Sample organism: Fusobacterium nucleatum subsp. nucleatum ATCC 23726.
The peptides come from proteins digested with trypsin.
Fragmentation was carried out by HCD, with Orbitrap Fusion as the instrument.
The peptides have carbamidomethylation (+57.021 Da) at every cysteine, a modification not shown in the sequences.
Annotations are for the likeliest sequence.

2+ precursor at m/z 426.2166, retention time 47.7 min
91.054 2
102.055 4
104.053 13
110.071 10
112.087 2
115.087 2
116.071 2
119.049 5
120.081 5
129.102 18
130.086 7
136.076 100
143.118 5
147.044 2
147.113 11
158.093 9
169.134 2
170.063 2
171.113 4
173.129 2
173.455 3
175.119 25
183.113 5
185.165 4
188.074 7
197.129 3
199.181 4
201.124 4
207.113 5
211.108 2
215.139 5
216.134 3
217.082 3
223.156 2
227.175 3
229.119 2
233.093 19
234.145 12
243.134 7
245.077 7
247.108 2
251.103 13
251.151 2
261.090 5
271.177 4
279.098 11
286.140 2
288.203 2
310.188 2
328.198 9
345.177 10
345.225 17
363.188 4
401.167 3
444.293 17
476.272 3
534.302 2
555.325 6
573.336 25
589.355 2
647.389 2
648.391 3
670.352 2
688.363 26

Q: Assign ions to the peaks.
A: imm Y 136.076 | y6 688.363 | y5 573.336 | y1 175.119 | y4 444.293 | y3 345.225 | a2 251.103 | b2 279.098 | y3-NH3 328.198 | y1-NH3 158.093 | internal DE 245.077 | y5-H2O 555.325 | b2-H2O 261.090 | internal GL-CO 143.118 | internal GL 171.113 | y2-NH3 271.177 | internal EV-CO 201.124 | imm E 102.055 | internal DEVG 401.167 | internal DE-CO 217.082 | imm R-NH3 112.087 | y2 288.203 | internal EVG 286.140 | internal EV 229.119 | y6-H2O 670.352 | internal EV-H2O 211.108

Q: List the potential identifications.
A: YDEVGLR (confidence 99%)

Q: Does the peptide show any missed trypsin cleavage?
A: None.

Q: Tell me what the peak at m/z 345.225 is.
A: The peak at m/z 345.225 is y3: the last 3 residues (GLR), charge 1+.

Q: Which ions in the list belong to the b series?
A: b2.